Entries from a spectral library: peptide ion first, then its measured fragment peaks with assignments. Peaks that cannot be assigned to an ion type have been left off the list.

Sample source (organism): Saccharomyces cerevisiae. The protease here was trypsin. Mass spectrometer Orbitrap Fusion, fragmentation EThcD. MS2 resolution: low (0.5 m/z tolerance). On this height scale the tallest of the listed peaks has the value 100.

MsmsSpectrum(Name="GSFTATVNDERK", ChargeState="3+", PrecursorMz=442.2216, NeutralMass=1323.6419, peak_list=[(287.12,88,"z2"),(416.18,46,"z3"),(481.16,34,"c5"),(509.07,51,"z9++"),(531.16,46,"z4"),(547.35,36,"y4"),(582.31,58,"c6"),(681.33,49,"c7"),(744.31,41,"z6"),(795.34,78,"c8"),(861.40,19,"y7"),(910.35,37,"c9"),(916.41,22,"z8"),(1039.45,100,"c10"),(1195.44,19,"c11")])
Confidence in the match: very high, 99%